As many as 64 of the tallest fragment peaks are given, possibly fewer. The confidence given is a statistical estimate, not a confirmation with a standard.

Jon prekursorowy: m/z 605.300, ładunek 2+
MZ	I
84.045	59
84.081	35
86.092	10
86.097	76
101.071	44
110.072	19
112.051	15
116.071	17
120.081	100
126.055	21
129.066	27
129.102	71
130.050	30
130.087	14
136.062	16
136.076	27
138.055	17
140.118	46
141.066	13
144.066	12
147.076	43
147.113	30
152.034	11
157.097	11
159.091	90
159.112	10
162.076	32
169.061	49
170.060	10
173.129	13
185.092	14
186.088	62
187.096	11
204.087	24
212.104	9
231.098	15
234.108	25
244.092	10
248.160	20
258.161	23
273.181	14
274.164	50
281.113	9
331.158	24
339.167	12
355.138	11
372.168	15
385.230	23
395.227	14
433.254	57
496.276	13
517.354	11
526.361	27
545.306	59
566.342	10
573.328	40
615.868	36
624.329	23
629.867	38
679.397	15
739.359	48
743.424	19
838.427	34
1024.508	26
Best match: GQWVDGATFTK 99%
Modified residues: none
Protein: C-type lectin domain family 2 member B (CLEC2B, Q92478)
Organism: Homo sapiens
Order not fixed by the main ion series: G1-Q2, G6-A7
Peaks accounted for: {"imm(Q-NH3)": 84.045, "imm(K-NH3)": 84.081, "imm(Q)": 101.071, "imm(F)": 120.081, "y1-H2O": 129.102, "y1-NH3": 130.087, "y1": 147.113, "imm(W)": 159.091, "b2-NH3": 169.061, "b2": 186.088, "DGA internal": 244.092, "y2": 248.160, "b3-NH3": 355.138, "b3": 372.168, "y3": 395.227, "y4": 496.276, "y6": 624.329, "y7": 739.359, "y8": 838.427, "y9": 1024.508}

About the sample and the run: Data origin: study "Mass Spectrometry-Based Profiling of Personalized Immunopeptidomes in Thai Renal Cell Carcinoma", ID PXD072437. Sample: Homo sapiens. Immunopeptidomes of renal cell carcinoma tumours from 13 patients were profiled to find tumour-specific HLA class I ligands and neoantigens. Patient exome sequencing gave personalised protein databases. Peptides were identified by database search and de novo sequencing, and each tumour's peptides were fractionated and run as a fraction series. The sample: material: kidney tumour tissue; clinical group: renal cell carcinoma; extract: HLA class I immunopeptides (W6/32 immunoprecipitation); fraction: 2. The samples were not digested with a protease. Instrument used: Q Exactive HF.